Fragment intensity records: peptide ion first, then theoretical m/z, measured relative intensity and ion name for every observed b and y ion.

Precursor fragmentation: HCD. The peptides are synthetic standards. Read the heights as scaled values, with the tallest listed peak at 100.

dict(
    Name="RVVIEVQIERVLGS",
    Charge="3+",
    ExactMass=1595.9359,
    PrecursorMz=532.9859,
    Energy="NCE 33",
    peak_list={
    106.0499: (16, "y1"),
    163.0713: (14, "y2"),
    256.1768: (2, "b2"),
    299.1896: (5, "b5++"),
    348.7238: (4, "b6++"),
    355.2452: (13, "b3"),
    387.2294: (2, "y7++"),
    468.3293: (27, "b4"),
    531.3250: (9, "y5"),
    533.8164: (1, "b9++"),
    597.3719: (100, "b5"),
    611.8669: (27, "b10++"),
    660.3675: (37, "y6"),
    661.4012: (24, "b11++"),
    696.4403: (32, "b6"),
    717.9432: (22, "b12++"),
    746.4539: (10, "b13++"),
    773.4516: (51, "y7"),
    824.4988: (18, "b7"),
    901.5101: (18, "y8"),
    1000.5786: (3, "y9")
}
)

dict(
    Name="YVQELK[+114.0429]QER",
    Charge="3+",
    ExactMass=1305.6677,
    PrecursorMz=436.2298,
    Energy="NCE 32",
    peak_list={
    175.1190: (40, "y1"),
    263.1390: (19, "b2"),
    304.1616: (36, "y2"),
    337.6826: (8, "y4++"),
    391.1976: (10, "b3"),
    394.2247: (9, "y5++"),
    432.2201: (100, "y3"),
    520.2402: (7, "b4"),
    522.7753: (3, "y7++"),
    633.3243: (3, "b5"),
    674.3580: (39, "y4"),
    787.4421: (26, "y5"),
    916.4847: (34, "y6")
}
)

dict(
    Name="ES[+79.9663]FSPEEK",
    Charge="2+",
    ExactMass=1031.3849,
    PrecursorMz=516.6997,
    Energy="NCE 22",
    peak_list={
    147.1128: (9, "y1"),
    276.1554: (14, "y2"),
    297.0482: (4, "b2"),
    368.6792: (3, "y6++"),
    405.1980: (6, "y3"),
    502.2508: (100, "y4"),
    531.1487: (1, "b4"),
    589.2828: (44, "y5"),
    736.3512: (10, "y6"),
    903.3495: (2, "y7")
}
)

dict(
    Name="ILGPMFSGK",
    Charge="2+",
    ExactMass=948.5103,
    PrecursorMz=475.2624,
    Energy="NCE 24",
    peak_list={
    227.1754: (25, "b2"),
    284.1969: (4, "b3"),
    291.1663: (1, "y3"),
    333.6676: (3, "y6++"),
    362.1783: (5, "y7++"),
    418.7204: (5, "y8++"),
    438.2347: (2, "y4"),
    569.2752: (1, "y5"),
    666.3279: (7, "y6"),
    723.3494: (100, "y7"),
    836.4335: (19, "y8")
}
)

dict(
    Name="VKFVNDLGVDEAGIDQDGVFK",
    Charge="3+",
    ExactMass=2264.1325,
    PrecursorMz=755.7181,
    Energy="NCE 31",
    peak_list={
    147.1128: (11, "y1"),
    228.1707: (10, "b2"),
    294.1812: (30, "y2"),
    375.2391: (7, "b3"),
    393.2496: (4, "y3"),
    404.6954: (1, "y7++"),
    450.2711: (29, "y4"),
    461.2375: (3, "y8++"),
    474.3075: (5, "b4"),
    544.2928: (7, "b10++"),
    565.2980: (16, "y5"),
    588.3504: (3, "b5"),
    608.8140: (3, "b11++"),
    693.3566: (25, "y6"),
    703.3774: (10, "b6"),
    808.3835: (100, "y7"),
    816.4614: (9, "b7"),
    873.4828: (26, "b8"),
    921.4677: (19, "y8"),
    972.5513: (14, "b9"),
    978.4891: (82, "y9"),
    1049.5262: (28, "y10"),
    1087.5782: (18, "b10"),
    1178.5688: (5, "y11"),
    1216.6208: (8, "b11"),
    1287.6580: (3, "b12"),
    1293.5957: (9, "y12"),
    1344.6794: (12, "b13")
}
)

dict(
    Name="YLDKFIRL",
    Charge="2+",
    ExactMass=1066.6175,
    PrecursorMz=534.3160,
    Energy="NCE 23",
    peak_list={
    132.1019: (2, "y1"),
    277.1547: (31, "b2"),
    288.2030: (9, "y2"),
    338.7289: (7, "y5++"),
    392.1816: (18, "b3"),
    396.2423: (46, "y6++"),
    401.2871: (13, "y3"),
    452.7844: (37, "y7++"),
    468.7687: (21, "b7++"),
    520.2766: (10, "b4"),
    548.3555: (48, "y4"),
    667.3450: (6, "b5"),
    676.4504: (30, "y5"),
    780.4291: (5, "b6"),
    791.4774: (100, "y6"),
    904.5615: (7, "y7")
}
)

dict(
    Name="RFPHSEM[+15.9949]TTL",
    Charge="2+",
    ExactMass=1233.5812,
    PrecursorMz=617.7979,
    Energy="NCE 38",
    peak_list={
    132.1019: (14, "y1"),
    233.1496: (24, "y2"),
    304.1768: (30, "b2"),
    313.1639: (40, "b5++"),
    377.6852: (100, "b6++"),
    401.2296: (15, "b3"),
    451.2029: (62, "b7++"),
    538.2885: (83, "b4"),
    625.3205: (20, "b5"),
    754.3631: (58, "b6"),
    901.3985: (11, "b7")
}
)

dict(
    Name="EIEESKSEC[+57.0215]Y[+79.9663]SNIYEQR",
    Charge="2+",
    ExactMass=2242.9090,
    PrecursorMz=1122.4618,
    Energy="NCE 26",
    peak_list={
    175.1190: (9, "y1"),
    303.1775: (61, "y2"),
    432.2201: (47, "y3"),
    501.2191: (16, "b4"),
    588.2512: (11, "b5"),
    595.2834: (100, "y4"),
    708.3675: (16, "y5"),
    716.3461: (14, "b6"),
    803.3781: (17, "b7"),
    822.4105: (11, "y6"),
    828.8398: (38, "y12++"),
    872.3558: (91, "y13++"),
    909.4424: (20, "y7"),
    932.4207: (16, "b8"),
    936.8771: (39, "y14++"),
    1001.3984: (36, "y15++"),
    1152.4722: (15, "y8"),
    1312.5028: (19, "y9"),
    1528.5774: (84, "y11")
}
)

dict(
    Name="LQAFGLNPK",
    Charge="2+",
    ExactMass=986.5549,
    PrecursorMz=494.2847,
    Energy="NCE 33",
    peak_list={
    147.1128: (28, "y1"),
    242.1499: (77, "b2"),
    244.1656: (84, "y2"),
    313.1870: (24, "b3"),
    338.1949: (5, "y6++"),
    358.2085: (35, "y3"),
    471.2926: (7, "y4"),
    528.3140: (34, "y5"),
    630.3610: (3, "b6"),
    675.3824: (40, "y6"),
    746.4196: (100, "y7"),
    874.4781: (11, "y8")
}
)

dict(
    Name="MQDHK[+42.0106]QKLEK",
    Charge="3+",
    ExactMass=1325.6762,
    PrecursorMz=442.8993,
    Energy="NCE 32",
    peak_list={
    147.1128: (83, "y1"),
    260.1064: (20, "b2"),
    276.1554: (37, "y2"),
    389.2395: (26, "y3"),
    408.2529: (10, "y6++"),
    469.7293: (4, "b7++"),
    476.7823: (92, "y7++"),
    517.3344: (20, "y4"),
    526.2713: (16, "b8++"),
    534.2958: (100, "y8++"),
    598.3251: (53, "y9++"),
    645.3930: (20, "y5"),
    682.2977: (3, "b5"),
    810.3563: (5, "b6"),
    815.4985: (40, "y6"),
    952.5574: (10, "y7")
}
)

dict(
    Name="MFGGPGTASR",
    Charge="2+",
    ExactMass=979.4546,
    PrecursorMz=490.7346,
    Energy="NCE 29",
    peak_list={
    175.1190: (7, "y1"),
    279.1162: (11, "b2"),
    294.6586: (10, "y6++"),
    323.1694: (3, "y7++"),
    333.1881: (3, "y3"),
    336.1376: (4, "b3"),
    351.6801: (1, "y8++"),
    393.1591: (2, "b4"),
    425.2143: (6, "y9++"),
    434.2358: (3, "y4"),
    491.2572: (16, "y5"),
    588.3100: (23, "y6"),
    645.3315: (15, "y7"),
    702.3529: (100, "y8"),
    849.4213: (27, "y9")
}
)

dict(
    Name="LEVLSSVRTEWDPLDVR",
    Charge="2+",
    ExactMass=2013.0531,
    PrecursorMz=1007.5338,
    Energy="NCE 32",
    peak_list={
    175.1190: (14, "y1"),
    243.1339: (7, "b2"),
    274.1874: (94, "y2"),
    342.2024: (5, "b3"),
    389.2143: (2, "y3"),
    455.2864: (1, "b4"),
    599.3511: (99, "y5"),
    884.5200: (2, "b8"),
    886.4705: (8, "y15++"),
    900.4574: (2, "y7"),
    1029.5000: (2, "y8"),
    1114.6102: (5, "b10"),
    1130.5476: (3, "y9"),
    1300.6896: (1, "b11"),
    1415.7166: (100, "b12"),
    1740.8802: (35, "b15"),
    1839.9487: (2, "b16")
}
)

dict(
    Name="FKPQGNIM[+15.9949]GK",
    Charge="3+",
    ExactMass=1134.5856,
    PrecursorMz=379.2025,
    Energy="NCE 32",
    peak_list={
    147.1128: (26, "y1"),
    204.1343: (76, "y2"),
    232.6305: (6, "y4++"),
    276.1707: (27, "b2"),
    351.1697: (100, "y3"),
    430.7184: (27, "y8++"),
    464.2537: (36, "y4"),
    494.7658: (24, "y9++"),
    558.3035: (4, "b5"),
    578.2966: (10, "y5"),
    635.3181: (25, "y6"),
    672.3464: (5, "b6"),
    763.3767: (9, "y7"),
    860.4294: (12, "y8")
}
)

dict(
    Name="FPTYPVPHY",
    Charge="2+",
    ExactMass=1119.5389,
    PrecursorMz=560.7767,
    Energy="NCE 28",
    peak_list={
    182.0812: (5, "y1"),
    245.1284: (24, "b2"),
    306.6606: (11, "y5++"),
    319.1401: (9, "y2"),
    346.1761: (17, "b3"),
    388.1923: (5, "y6++"),
    416.1928: (94, "y3"),
    470.2398: (15, "b8++"),
    487.2425: (100, "y8++"),
    509.2395: (13, "b4"),
    515.2612: (3, "y4"),
    606.2922: (2, "b5"),
    612.3140: (87, "y5"),
    705.3607: (14, "b6"),
    775.3774: (35, "y6"),
    802.4134: (7, "b7"),
    876.4250: (43, "y7"),
    939.4723: (2, "b8"),
    973.4778: (11, "y8")
}
)